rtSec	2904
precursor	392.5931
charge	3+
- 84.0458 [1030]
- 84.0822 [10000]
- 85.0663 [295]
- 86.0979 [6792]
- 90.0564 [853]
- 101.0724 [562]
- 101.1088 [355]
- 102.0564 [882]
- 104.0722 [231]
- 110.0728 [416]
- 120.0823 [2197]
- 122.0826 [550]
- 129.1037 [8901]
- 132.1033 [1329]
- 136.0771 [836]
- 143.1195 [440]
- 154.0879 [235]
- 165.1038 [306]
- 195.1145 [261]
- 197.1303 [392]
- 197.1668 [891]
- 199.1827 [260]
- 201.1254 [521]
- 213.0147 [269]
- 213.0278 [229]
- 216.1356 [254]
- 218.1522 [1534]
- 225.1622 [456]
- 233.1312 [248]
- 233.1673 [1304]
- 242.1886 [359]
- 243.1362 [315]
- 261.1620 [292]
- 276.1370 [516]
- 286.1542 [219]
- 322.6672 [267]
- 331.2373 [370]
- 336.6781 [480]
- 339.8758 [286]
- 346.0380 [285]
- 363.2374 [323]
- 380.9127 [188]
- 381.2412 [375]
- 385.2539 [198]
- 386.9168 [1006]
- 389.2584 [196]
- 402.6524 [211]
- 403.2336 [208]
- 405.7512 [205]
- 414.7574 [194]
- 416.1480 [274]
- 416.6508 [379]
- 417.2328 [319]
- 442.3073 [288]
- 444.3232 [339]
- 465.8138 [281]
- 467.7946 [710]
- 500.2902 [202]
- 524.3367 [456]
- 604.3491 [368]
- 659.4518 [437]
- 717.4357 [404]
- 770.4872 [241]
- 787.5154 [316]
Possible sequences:
1. KLFQSKLLKA [75%]
2. KLFQSKLIKA [20%]
Mass alone cannot separate the I and L versions.
Measured neutral mass: 1174.757 Da
Annotation (best match):
y1 90.0564
y2 218.1522
y3 331.2373
y4 444.3232
y6 659.4518
y7 787.5154
y8^2+ 467.7946
y9^2+ 524.3367
b2 242.1886
b3 389.2584
b5 604.3491
y2-NH3 201.1254
y7-NH3 770.4872
y7-H2O^2+ 385.2539
b2-NH3 225.1622
b4-NH3 500.2902
b7-NH3^2+ 414.7574
a1 101.1088
precursor-NH3^3+ 386.9168
int SKLL 442.3073
imm(Q-NH3) 84.0458
imm(K-NH3) 84.0822
imm(L/I) 86.0979
imm(Q) 101.0724
imm(F) 120.0823

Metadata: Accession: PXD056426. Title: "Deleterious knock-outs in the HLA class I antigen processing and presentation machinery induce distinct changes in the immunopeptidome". The sample under study is from Homo sapiens. The sample: strain: HAP1; material: cultured cells; extract: HLA class I immunopeptides (W6/32 immunoprecipitation). There was no protease digestion in this experiment. Instrument: Q Exactive HF (fragmentation by HCD).